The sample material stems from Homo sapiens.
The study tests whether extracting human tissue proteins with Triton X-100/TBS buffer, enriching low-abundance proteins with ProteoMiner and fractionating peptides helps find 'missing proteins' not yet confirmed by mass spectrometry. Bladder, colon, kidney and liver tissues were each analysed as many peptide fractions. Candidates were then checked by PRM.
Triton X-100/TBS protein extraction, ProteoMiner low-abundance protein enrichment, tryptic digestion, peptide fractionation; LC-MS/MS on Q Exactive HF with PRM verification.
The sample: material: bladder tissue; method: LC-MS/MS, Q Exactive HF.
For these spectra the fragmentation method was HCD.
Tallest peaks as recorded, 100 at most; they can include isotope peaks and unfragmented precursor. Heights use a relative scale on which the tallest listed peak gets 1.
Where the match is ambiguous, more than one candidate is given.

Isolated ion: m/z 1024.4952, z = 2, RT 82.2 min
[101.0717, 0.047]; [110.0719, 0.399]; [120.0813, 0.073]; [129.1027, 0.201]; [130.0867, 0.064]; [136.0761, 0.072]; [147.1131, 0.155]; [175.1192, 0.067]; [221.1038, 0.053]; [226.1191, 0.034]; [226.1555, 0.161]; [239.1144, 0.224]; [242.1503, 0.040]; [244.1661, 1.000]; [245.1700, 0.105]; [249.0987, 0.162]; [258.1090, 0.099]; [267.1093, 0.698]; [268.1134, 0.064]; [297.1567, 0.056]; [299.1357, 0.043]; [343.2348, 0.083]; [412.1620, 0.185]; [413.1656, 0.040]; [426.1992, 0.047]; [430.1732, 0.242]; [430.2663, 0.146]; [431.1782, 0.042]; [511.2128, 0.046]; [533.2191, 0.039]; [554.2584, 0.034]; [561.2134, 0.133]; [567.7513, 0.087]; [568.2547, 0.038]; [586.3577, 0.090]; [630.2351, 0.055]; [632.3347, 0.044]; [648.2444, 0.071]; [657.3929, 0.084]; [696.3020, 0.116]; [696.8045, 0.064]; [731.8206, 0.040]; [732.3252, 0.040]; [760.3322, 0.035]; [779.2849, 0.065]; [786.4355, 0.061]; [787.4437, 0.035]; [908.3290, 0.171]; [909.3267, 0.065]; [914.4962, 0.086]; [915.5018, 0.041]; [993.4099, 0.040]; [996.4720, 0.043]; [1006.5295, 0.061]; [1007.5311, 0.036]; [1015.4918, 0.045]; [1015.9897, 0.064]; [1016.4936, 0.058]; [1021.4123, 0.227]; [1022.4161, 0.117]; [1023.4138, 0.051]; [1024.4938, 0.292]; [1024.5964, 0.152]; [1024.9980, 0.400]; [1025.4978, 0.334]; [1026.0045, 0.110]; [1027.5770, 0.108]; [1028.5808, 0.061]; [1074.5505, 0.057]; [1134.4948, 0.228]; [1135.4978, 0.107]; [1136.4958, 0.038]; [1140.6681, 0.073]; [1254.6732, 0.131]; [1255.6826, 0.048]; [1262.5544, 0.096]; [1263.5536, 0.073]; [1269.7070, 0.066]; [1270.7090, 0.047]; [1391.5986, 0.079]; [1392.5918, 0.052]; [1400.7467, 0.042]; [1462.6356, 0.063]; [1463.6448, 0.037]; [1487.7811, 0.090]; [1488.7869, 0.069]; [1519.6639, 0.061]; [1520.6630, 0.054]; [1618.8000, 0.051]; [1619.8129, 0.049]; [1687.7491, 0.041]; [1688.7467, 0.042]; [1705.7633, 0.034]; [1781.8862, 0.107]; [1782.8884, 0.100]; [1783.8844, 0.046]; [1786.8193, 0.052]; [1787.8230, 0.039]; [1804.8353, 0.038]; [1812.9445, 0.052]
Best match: HEYMSMELLQEAGVSVPK
Estimated confidence: 99%
Calculated monoisotopic mass: 2046.9754 Da; Precursor error: +0.2 ppm; Protein: Succinate--CoA ligase [ADP-forming] subunit beta, mitochondrial (SUCLA2, Q9P2R7); Organism: Homo sapiens; Order taken from the database: H1-E2
Assigned peaks: immonium Q = 101.0717, immonium H = 110.0719, y1-H2O = 129.1027, y1-NH3 = 130.0867, immonium Y = 136.0761, y1 = 147.1131, y2-H2O = 226.1555, a2 = 239.1144, int. LQ = 242.1503, y2 = 244.1661, y2 13C = 245.1700, b2-H2O = 249.0987, int. QE = 258.1090, b2 = 267.1093, b2 13C = 268.1134, y3 = 343.2348, b3-H2O = 412.1620, b3-H2O 13C = 413.1656, b3 = 430.1732, y4 = 430.2663, b3 13C = 431.1782, a4 = 533.2191, b4 = 561.2134, b9²⁺ = 567.7513, b9²⁺ 13C = 568.2547, y6 = 586.3577, b5-H2O = 630.2351, b5 = 648.2444, y7 = 657.3929, b11²⁺ = 696.3020, b11²⁺ 13C = 696.8045, b12²⁺ = 731.8206, b12²⁺ 13C = 732.3252, b13²⁺ = 760.3322, b6 = 779.2849, y8 = 786.4355, y8 13C = 787.4437, b7 = 908.3290, b7 13C = 909.3267, y9 = 914.4962, y9 13C = 915.5018, p-H2O²⁺ = 1015.4918, p-NH3²⁺ = 1015.9897, p-NH3²⁺ 13C = 1016.4936, b8 = 1021.4123, b8 13C = 1022.4161, b8 13C2 = 1023.4138, p²⁺ = 1024.4938, p²⁺ 13C = 1024.9980, p²⁺ 13C2 = 1025.4978, p²⁺ 13C3 = 1026.0045, y10 = 1027.5770, y10 13C = 1028.5808, b9 = 1134.4948, b9 13C = 1135.4978, b9 13C2 = 1136.4958, y11 = 1140.6681, b10 = 1262.5544, b10 13C = 1263.5536, y12 = 1269.7070, y12 13C = 1270.7090, b11 = 1391.5986, b11 13C = 1392.5918, y13 = 1400.7467, b12 = 1462.6356, b12 13C = 1463.6448, y14 = 1487.7811, y14 13C = 1488.7869, b13 = 1519.6639, b13 13C = 1520.6630, b15-H2O = 1687.7491, b15-H2O 13C = 1688.7467, b15 = 1705.7633, y16 = 1781.8862, y16 13C = 1782.8884, y16 13C2 = 1783.8844, b16-H2O = 1786.8193, b16-H2O 13C = 1787.8230, b16 = 1804.8353